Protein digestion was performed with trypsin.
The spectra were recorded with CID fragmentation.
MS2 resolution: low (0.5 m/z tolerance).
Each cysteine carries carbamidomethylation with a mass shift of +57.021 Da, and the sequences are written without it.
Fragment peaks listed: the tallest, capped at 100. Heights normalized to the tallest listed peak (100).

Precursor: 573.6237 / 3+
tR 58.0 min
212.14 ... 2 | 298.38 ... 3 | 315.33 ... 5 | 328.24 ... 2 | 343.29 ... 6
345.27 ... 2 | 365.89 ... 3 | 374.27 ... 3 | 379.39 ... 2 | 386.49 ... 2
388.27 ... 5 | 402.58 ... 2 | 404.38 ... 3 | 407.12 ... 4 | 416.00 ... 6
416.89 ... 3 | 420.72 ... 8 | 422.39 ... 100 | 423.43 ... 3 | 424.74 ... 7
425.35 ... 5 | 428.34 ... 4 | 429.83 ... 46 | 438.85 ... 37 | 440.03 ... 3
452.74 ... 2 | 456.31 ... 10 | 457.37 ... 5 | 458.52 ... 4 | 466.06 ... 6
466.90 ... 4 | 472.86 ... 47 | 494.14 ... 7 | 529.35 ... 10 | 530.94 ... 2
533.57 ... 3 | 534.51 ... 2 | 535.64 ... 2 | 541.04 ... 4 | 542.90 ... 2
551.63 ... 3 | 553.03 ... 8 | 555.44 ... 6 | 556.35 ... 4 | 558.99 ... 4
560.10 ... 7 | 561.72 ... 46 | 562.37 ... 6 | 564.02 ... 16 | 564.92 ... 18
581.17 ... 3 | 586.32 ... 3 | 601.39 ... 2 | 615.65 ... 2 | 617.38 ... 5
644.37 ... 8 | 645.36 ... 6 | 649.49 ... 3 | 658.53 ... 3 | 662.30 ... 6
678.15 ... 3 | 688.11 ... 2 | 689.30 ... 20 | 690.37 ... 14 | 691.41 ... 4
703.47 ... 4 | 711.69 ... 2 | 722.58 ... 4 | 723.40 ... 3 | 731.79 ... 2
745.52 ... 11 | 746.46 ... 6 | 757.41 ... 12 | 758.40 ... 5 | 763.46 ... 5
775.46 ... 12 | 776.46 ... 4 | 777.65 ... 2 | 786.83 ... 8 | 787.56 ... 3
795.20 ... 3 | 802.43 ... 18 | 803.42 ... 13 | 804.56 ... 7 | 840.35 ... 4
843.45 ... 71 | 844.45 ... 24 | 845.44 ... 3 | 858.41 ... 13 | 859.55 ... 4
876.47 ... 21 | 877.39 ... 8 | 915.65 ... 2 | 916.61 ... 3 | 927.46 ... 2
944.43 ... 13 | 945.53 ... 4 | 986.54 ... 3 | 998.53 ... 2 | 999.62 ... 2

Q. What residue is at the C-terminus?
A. Lysine, i.e. K.

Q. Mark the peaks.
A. 422.39 = y7²⁺; 843.45 = y7; 472.86 = y8²⁺; 429.83 = b8-H2O²⁺; 438.85 = b8²⁺; 844.45 = y7+i; 876.47 = b8; 944.43 = y8; 858.41 = b8-H2O; 757.41 = b7-H2O; 775.46 = b7; 529.35 = y9²⁺; 877.39 = b8+i; 644.37 = b6-H2O; 662.30 = b6; 758.40 = b7-H2O+i; 617.38 = y5; 859.55 = b8-H2O+i; 945.53 = y8+i; 776.46 = b7+i; 404.38 = y3

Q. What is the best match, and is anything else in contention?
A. EKEAGFITPENVEQK - firm, 99%

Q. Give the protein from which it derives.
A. Tripartite motif-containing protein 3 (CGI_10007049, K1Q129), residues 96 to 110 (not unique: other genes encoding it, 2).

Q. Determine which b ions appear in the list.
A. b6, b7 and b8.